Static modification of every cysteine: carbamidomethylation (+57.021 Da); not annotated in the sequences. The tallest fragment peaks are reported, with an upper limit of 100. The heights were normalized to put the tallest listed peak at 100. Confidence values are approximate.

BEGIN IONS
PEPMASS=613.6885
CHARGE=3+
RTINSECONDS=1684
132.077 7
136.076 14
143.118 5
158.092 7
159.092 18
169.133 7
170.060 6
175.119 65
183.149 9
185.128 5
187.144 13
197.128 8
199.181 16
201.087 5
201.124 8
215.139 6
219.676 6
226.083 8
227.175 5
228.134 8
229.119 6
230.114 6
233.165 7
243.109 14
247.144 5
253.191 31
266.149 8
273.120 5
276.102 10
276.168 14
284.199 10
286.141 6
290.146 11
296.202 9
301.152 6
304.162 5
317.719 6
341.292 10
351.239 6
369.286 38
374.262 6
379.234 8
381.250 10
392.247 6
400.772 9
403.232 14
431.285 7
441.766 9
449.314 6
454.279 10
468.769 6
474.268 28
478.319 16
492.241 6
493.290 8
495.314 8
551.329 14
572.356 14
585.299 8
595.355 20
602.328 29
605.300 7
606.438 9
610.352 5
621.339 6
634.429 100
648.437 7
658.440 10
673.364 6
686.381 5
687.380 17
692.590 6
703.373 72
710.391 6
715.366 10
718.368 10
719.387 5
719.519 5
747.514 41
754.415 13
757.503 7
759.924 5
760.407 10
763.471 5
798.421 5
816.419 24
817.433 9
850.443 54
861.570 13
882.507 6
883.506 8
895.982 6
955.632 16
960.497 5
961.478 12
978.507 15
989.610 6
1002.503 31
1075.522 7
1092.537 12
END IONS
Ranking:
1. LK(me2)VPPAINQFTQALDR (fairly confident)
Molecular formula: C84H139N23O23; Monoisotopic mass: 1838.0414 Da; Precursor error: +1.2 ppm; Share of listed intensity explained: 55%; Bond coverage: 11 of 15; From protein: Large ribosomal subunit protein eL8 (Rpl7a, P12970); Location: 74-89; Taxon: Mus musculus
Fragment assignments: 158.092: y1-17 | 169.133: internal-VP-28 | 175.119: y1 | 185.128: internal-AI | 197.128: internal-VP | 201.124: internal-LD-28 | 228.134: internal-IN | 229.119: internal-LD | 230.114: internal-TQ | 243.109: internal-NQ | 253.191: b2-17 | 266.149: internal-PPA | 273.120: y2-17 | 290.146: y2 | 301.152: internal-TQA | 317.719: b6^2+ | 341.292: a3 | 369.286: b3 | 374.262: b7^2+ | 379.234: internal-PPAI | 403.232: y3 | 431.285: b8^2+ | 449.314: b4-17 | 474.268: y4 | 495.314: b9^2+ | 585.299: y5-17 | 602.328: y5 | 606.438: a6 | 621.339: internal-PPAINQ | 634.429: b6 | 703.373: y6 | 719.519: a7 | 747.514: b7 | 850.443: y7 | 960.497: y8-18 | 961.478: y8-17 | 978.507: y8 | 989.610: b9 | 1075.522: y9-17 | 1092.537: y9

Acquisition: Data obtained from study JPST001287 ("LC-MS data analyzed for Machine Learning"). Organism: Mus musculus. Method study using machine learning to classify true peptide chromatographic peaks versus noise in LC-MS/MS data. Tryptic digests of a single mouse liver were analysed unlabelled for algorithm training and evaluation, and as a 1:1 mixture of light and heavy dimethyl-labelled peptides for a quantitative test. Experimental condition: strain: C57BL/6; material: liver; health: healthy adult male; extract: tryptic and Lys-C peptides; mix: light and heavy dimethyl-labelled liver digest 1:1. Peptides were generated by digestion with trypsin. Instrument used: Q Exactive.